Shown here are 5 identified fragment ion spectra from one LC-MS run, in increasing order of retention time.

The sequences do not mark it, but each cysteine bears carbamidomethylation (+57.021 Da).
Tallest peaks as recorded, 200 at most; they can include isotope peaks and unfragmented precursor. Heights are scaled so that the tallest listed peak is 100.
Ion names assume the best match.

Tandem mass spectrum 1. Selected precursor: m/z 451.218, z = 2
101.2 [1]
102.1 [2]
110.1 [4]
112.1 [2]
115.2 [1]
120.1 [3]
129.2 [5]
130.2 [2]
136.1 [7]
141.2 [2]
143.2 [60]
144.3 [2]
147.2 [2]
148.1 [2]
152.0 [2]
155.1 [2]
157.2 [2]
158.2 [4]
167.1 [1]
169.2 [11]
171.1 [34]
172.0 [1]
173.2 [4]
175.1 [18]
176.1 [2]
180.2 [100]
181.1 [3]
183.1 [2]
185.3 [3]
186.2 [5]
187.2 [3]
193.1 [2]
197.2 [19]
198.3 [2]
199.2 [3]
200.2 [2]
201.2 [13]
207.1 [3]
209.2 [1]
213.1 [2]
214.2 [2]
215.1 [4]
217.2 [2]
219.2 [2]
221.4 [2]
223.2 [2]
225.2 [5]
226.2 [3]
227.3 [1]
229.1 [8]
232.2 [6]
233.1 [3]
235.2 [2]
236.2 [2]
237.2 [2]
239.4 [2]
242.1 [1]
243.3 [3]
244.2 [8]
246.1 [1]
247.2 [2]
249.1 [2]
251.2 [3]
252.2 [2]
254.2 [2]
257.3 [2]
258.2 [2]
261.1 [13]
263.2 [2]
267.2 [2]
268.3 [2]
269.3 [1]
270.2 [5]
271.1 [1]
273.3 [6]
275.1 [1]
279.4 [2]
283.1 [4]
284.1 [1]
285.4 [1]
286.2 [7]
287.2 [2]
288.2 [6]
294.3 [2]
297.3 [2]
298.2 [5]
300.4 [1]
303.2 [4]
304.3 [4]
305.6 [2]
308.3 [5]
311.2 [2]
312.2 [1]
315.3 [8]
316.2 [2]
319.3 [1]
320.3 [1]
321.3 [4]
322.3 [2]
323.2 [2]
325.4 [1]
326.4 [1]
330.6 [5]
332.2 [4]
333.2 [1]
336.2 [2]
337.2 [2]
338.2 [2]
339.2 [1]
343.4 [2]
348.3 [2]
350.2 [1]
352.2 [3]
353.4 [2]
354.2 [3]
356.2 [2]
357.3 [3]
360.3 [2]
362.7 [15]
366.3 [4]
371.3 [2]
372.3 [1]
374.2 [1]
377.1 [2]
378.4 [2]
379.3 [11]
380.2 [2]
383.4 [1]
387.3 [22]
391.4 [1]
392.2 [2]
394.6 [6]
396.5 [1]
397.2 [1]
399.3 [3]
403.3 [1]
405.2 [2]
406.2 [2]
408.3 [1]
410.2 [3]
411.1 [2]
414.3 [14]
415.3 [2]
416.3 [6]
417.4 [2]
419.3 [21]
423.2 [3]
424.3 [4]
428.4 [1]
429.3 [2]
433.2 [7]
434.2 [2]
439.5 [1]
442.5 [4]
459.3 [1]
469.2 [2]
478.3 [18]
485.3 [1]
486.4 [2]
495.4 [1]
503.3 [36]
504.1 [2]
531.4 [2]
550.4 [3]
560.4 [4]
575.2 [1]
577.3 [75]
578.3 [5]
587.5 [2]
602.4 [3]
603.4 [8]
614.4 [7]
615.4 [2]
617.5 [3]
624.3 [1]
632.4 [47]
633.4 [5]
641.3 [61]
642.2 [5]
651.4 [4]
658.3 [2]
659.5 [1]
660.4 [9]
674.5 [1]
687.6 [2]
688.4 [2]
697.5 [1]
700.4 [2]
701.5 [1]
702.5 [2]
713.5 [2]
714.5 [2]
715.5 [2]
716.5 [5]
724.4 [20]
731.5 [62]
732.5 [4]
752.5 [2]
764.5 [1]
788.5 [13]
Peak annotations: 641.3 is y5, 175.1 is y1, 478.3 is y4, 788.5 is y6, 261.1 is b2, 379.3 is y3, 136.1 is immonium Y, 232.2 is y2, 642.2 is y5 M+1, 215.1 is y2-NH3, 380.2 is y3 M+1
Peptide candidates:
* LM(+15.99)YVM(+15.99)GR 90%
Chemical formula: C38H64N10O11S2
Neutral mass: 900.421 Da

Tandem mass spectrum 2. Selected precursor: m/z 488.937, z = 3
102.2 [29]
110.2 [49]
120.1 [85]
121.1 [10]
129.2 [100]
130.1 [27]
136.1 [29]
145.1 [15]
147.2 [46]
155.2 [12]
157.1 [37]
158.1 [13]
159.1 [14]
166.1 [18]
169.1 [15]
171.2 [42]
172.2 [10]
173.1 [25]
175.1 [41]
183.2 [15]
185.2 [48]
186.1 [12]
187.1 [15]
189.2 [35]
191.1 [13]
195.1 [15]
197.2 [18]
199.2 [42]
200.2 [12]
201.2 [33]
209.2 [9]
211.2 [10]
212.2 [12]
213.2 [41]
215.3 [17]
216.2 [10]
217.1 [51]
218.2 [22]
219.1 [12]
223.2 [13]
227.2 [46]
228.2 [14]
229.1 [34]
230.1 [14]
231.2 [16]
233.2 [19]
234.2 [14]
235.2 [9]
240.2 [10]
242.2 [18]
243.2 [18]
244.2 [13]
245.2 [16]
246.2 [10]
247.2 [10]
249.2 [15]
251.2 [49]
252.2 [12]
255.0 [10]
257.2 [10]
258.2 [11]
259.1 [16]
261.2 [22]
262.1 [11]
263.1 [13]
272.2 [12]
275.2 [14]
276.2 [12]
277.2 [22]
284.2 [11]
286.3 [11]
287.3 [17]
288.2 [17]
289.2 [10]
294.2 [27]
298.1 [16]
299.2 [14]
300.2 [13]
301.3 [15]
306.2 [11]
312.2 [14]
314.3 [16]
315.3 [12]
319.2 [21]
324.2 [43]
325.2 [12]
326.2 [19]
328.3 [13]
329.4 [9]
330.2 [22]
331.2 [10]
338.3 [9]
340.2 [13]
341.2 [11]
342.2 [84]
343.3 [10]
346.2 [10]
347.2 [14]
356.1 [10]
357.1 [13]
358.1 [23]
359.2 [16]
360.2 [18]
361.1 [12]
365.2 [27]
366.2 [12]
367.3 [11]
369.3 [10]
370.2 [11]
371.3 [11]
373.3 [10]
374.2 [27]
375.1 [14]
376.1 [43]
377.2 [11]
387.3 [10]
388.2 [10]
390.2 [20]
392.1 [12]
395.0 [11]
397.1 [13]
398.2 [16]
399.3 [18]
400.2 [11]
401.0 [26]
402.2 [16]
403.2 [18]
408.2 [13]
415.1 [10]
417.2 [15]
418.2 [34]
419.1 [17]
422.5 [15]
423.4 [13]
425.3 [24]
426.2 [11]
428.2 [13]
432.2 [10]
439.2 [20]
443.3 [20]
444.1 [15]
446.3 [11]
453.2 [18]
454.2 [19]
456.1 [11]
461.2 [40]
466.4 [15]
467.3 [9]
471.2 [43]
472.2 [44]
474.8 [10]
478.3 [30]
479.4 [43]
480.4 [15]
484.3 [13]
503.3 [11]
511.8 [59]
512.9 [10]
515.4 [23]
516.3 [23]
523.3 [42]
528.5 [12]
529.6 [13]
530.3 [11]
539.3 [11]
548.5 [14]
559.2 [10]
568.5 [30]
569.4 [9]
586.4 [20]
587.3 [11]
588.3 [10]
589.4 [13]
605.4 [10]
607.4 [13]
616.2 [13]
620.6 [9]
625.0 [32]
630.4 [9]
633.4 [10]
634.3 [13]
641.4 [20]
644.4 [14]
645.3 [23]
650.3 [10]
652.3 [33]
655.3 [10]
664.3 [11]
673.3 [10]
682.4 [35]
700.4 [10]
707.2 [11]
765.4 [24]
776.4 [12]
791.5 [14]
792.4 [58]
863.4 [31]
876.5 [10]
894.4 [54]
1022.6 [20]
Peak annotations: 129.2 is y1-H2O, 120.1 is immonium F, 511.8 is y9++, 894.4 is y8, 217.1 is b2, 147.2 is y1, 472.2 is b8++, 523.3 is y5, 682.4 is y12++, 189.2 is a2, 652.3 is y6, 568.5 is y10++, 765.4 is y7, 330.2 is b3, 319.2 is y3, 1022.6 is y9, 443.3 is b4, 466.4 is y4, 700.4 is b6
Peptide candidates:
* TDLLKELEGFTAK 99%
Chemical formula: C66H109N15O22
Neutral mass: 1463.789 Da

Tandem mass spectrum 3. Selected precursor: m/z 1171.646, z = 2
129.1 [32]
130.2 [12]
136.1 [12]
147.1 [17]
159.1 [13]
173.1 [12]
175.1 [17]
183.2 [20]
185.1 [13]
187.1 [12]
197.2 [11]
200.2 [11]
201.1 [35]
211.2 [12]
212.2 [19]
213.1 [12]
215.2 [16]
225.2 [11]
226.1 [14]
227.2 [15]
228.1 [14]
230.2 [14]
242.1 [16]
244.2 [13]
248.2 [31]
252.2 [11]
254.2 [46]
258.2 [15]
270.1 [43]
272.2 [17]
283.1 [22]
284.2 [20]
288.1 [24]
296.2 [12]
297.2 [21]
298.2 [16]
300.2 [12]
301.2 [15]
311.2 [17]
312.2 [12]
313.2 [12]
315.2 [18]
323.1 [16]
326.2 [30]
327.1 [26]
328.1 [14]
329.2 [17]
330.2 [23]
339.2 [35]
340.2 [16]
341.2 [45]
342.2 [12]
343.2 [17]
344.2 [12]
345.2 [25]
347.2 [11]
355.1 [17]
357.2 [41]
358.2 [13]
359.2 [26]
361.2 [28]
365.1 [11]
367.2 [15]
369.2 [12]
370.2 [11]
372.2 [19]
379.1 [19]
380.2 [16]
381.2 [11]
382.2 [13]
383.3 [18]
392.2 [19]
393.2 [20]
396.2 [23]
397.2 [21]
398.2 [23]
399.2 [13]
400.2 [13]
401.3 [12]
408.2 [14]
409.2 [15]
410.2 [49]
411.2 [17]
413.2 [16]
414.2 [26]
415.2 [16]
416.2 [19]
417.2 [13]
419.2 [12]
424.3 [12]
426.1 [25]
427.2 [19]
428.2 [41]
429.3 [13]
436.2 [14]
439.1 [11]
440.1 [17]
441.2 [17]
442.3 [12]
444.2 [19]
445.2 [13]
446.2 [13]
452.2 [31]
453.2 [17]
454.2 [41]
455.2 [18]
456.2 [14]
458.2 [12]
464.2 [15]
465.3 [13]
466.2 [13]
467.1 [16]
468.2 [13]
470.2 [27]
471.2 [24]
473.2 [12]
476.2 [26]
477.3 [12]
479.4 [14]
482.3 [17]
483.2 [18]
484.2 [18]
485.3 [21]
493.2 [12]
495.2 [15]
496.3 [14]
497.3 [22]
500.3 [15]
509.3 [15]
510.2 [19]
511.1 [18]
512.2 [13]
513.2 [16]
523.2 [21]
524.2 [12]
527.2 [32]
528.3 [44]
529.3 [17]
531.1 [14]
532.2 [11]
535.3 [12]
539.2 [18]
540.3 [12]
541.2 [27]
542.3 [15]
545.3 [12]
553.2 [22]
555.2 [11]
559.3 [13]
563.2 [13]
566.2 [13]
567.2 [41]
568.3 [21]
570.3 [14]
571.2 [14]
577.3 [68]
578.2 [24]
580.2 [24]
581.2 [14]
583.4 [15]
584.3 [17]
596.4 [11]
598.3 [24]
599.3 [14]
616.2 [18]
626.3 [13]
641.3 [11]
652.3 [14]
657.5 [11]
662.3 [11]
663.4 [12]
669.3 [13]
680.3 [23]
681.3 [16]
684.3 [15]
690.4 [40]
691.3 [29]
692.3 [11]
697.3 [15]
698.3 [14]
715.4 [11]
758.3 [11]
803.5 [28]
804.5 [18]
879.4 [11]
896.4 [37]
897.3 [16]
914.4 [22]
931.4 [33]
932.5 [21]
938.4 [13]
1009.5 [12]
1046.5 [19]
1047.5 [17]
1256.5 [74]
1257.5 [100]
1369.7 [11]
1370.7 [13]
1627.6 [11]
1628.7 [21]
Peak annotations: 1256.5 is y11, 577.3 is y5, 254.2 is b3-H2O, 341.2 is b4-H2O, 428.2 is b5-H2O, 690.4 is y6, 931.4 is y8, 129.1 is y1-H2O, 248.2 is y2, 803.5 is y7, 361.2 is y3, 541.2 is b6-H2O, 476.2 is y4, 359.2 is b4, 578.2 is y5 M+1, 598.3 is b7-H2O, 932.5 is y8 M+1, 1046.5 is y9, 616.2 is b7, 804.5 is y7 M+1, 272.2 is b3, 343.2 is y3-H2O, 147.1 is y1, 697.3 is b8-H2O, 446.2 is b5, 559.3 is b6, 159.1 is b2, 244.2 is a3, 429.3 is b5-H2O M+1, 458.2 is y4-H2O, 1369.7 is y12, 715.4 is b8
Peptide candidates:
* ASISSLGVGSNLPLDQLLTDLTK 99%
Chemical formula: C102H176N26O36
Neutral mass: 2341.277 Da

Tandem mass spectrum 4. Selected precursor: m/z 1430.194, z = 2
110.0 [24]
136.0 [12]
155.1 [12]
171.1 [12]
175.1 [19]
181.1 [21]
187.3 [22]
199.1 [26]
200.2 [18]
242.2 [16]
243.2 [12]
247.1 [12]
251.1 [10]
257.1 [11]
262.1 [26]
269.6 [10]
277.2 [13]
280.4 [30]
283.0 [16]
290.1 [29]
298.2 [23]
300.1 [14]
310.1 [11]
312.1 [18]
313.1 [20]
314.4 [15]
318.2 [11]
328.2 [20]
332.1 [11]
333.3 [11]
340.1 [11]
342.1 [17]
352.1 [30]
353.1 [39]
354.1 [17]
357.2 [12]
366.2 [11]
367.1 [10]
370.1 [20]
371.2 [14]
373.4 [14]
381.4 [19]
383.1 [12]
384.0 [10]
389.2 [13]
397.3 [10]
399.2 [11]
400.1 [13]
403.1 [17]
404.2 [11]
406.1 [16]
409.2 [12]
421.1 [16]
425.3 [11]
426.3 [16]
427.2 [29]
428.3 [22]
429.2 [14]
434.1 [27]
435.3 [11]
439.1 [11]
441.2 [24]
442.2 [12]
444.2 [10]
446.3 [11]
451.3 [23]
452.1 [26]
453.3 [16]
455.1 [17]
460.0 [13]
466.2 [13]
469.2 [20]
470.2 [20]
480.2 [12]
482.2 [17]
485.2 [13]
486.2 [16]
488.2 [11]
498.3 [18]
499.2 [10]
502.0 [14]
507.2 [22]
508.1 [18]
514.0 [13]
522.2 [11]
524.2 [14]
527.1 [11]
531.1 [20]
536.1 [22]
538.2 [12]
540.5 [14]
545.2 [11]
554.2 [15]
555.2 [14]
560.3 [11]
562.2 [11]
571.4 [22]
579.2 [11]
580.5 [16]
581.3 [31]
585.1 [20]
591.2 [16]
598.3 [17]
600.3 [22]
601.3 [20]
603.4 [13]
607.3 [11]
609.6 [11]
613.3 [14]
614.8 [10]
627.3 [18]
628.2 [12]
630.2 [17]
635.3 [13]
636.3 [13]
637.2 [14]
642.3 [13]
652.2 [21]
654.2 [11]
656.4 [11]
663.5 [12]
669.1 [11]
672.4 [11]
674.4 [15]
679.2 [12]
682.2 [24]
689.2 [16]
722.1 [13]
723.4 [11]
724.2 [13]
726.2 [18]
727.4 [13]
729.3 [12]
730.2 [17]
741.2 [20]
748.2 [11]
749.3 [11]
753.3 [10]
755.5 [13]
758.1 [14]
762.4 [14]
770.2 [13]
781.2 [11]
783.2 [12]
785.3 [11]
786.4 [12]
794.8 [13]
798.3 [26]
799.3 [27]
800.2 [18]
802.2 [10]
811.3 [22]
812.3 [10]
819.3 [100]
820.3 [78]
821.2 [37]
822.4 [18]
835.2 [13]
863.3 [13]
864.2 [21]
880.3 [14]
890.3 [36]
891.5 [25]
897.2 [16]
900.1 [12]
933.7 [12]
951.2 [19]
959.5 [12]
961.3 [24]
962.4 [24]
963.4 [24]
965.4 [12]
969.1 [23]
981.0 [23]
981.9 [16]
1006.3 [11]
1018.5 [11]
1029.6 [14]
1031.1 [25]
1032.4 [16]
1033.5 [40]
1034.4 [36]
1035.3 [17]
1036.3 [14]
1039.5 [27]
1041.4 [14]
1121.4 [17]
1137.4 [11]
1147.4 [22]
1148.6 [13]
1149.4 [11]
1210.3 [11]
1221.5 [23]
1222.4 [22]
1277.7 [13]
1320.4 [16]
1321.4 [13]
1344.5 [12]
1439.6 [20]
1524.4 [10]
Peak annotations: 581.3 is y5, 290.1 is b2, 434.1 is y4, 262.1 is a2, 682.2 is y6, 811.3 is y7, 531.1 is b4, 1439.6 is y13, 630.2 is b5, 1121.4 is b10, 403.1 is b3, 1041.4 is y9, 880.3 is b7, 613.3 is b5-NH3, 863.3 is b7-NH3, 136.0 is immonium Y, 435.3 is y4 M+1, 812.3 is y7 M+1
Peptide candidates:
* CEIQVSYAIGVAEPTSIMVETFGTEK 90%
Chemical formula: C125H199N29O43S2
Neutral mass: 2858.373 Da

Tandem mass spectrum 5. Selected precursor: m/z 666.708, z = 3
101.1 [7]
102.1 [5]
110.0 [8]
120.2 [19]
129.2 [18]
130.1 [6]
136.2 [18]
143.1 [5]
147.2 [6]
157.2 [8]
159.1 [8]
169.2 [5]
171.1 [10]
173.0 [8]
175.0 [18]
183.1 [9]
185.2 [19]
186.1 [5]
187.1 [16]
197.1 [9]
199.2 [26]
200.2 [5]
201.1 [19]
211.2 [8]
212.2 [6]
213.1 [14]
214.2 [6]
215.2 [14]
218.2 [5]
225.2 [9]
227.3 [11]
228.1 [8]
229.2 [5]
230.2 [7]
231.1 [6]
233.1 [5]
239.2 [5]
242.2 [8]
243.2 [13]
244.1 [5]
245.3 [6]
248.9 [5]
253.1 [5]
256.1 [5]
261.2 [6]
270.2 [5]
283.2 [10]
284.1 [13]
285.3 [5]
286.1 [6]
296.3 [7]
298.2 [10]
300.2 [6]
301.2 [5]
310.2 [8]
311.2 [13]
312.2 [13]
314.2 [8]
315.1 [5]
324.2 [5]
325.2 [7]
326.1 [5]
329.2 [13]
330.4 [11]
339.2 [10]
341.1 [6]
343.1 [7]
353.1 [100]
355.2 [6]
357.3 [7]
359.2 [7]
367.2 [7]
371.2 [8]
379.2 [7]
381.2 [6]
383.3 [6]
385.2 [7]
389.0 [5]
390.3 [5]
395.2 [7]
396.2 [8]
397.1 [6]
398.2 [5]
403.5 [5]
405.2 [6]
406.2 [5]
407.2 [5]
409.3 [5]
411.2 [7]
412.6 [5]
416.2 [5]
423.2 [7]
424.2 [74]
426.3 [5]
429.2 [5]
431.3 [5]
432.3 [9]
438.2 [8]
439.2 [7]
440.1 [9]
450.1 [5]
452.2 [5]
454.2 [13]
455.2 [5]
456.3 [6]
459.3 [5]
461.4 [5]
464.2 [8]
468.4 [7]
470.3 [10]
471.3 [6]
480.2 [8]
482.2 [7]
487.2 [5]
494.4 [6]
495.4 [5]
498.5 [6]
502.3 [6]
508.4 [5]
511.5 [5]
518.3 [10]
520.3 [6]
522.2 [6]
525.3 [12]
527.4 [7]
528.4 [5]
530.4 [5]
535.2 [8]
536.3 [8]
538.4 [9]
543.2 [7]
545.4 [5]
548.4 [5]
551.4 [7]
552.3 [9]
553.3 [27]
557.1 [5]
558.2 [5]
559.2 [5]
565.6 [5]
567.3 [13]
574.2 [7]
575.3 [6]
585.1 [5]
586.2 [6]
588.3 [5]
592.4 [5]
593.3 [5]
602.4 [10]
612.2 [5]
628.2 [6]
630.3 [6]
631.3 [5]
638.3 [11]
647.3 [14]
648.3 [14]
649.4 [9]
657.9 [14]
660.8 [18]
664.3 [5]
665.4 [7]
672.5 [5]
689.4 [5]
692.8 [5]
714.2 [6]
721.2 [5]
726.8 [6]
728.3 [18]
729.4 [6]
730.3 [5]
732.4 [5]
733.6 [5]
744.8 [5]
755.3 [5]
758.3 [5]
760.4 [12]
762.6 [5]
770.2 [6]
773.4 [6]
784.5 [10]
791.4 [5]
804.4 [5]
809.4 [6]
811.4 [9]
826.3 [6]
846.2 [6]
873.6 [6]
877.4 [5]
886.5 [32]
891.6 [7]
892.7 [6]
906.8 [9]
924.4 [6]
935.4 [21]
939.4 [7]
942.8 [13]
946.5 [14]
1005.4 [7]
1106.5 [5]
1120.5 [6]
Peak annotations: 886.5 is y15++, 175.0 is y1, 660.8 is prec-H2O+++, 946.5 is y8, 647.3 is y5, 567.3 is b5, 942.8 is y16++, 284.1 is b5++, 760.4 is y6, 227.3 is b2, 518.3 is y4, 298.2 is b3, 811.4 is b7, 411.2 is b4, 924.4 is b8, 405.2 is y3
Peptide candidates:
* LLALRDELQGELEIVMR 98%
Chemical formula: C87H152N24O27S
Neutral mass: 1997.102 Da

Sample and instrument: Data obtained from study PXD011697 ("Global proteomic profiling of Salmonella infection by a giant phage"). Source organism: Salmonella phage SPN3US. Experimental condition: material: cells; medium: M9CA medium with glucose. Peptides were generated by digestion with trypsin. Spectrometer: Orbitrap Fusion Lumos. Low-resolution MS/MS; allow 0.5 m/z on fragment masses.